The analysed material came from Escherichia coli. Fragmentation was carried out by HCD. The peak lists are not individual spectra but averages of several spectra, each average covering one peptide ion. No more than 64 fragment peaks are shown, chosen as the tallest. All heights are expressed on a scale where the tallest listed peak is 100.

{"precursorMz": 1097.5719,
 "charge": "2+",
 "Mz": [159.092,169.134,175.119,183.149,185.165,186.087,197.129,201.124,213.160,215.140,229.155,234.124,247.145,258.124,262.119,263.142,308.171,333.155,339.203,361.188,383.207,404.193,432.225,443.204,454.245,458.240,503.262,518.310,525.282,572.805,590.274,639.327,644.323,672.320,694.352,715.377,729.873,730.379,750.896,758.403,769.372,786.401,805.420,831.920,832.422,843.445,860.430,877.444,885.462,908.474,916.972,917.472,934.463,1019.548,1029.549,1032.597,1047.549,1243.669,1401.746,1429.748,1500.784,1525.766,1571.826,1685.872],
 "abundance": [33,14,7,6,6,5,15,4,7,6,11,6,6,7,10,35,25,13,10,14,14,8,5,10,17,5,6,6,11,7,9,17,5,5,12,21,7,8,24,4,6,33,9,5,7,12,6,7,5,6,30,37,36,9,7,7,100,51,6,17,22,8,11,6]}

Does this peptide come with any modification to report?
Nope.

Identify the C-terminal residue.
Methionine (M).

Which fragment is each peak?
1047.549 (b10+), 1243.669 (b12+), 917.472 (b17++ isotope), 934.463 (b9+), 263.142 (y2+), 159.092 (immonium W), 916.972 (b17++), 308.171 (b3+), 750.896 (b14++), 1500.784 (b14+), 715.377 (b13++), 1429.748 (b13+), 639.327 (int(PVWAAN)), 454.245 (int(PVWA)), 197.129 (int(PV)), 169.134 (int(PV-CO)), 361.188 (int(NFV)), 383.207 (int(PVW)), 333.155 (int(ANF)), 525.282 (int(PVWAA)), 1571.826 (b15+), 262.119 (int(NF)), 443.204 (int(WAAN)), 1019.548 (a10+), 805.420 (b8+), 404.193 (int(AANF)), 258.124 (int(WA)), 213.160 (int(VL)), 572.805 (b11++), 1685.872 (b16+), 1401.746 (a13+), 247.145 (int(FV)), 185.165 (int(VL-CO)), 518.310 (b5+), 234.124 (int(NF-CO)), 215.140 (int(LT)), 186.087 (int(AN)), 432.225 (int(ANFV))

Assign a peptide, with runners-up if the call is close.
AVHPLTGEEIPVWAANFVLM (prob. 0.99)

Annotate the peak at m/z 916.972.
You are looking at b17++ at m/z 916.972, which corresponds to the first 17 residues (AVHPLTGEEIPVWAANF), charge 2+.